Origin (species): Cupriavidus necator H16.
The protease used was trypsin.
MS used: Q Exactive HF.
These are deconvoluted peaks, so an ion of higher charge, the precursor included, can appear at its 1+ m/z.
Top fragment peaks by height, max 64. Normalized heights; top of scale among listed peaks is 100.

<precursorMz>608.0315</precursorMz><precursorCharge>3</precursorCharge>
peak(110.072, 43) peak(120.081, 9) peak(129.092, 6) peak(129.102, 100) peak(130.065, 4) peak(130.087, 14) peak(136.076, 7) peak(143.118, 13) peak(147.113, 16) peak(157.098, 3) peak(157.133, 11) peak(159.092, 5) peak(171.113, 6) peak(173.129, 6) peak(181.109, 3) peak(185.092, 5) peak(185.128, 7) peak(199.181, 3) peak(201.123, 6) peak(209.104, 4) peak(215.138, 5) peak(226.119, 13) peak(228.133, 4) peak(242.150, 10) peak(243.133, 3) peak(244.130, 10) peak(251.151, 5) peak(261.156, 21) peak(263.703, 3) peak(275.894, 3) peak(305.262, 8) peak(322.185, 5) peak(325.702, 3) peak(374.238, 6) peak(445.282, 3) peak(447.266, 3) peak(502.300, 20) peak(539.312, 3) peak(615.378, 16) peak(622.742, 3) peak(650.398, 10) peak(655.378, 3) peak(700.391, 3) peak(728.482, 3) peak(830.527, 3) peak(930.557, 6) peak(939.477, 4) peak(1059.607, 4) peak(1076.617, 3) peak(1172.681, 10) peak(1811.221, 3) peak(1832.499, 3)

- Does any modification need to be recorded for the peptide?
  No modification to report.

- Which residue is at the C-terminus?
  Lysine, written K.

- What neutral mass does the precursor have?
  Neutral mass = 3 × (m/z − 1.00728) = 1821.073 Da.

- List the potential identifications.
  KTVLAHLETTIIGALNK, probability 99%

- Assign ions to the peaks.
  y1: 147.113
y2: 261.156
y3: 374.238
y4: 445.282
y5: 502.300
y6: 615.378
y9: 930.557
y10: 1059.607
y11: 1172.681
y12++: 655.378
b6: 650.398
b6++: 325.702
y1-H2O: 129.102
y1-NH3: 130.087
y2-NH3: 244.130
b10-H2O: 1076.617
int IGA: 242.150
int LAH: 322.185
Imm-H: 110.072

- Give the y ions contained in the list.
  y1, y2, y3, y4, y5, y6, y9, y10, y11 and y12.

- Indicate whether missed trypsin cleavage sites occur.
  Number missed: 1, directly after K1.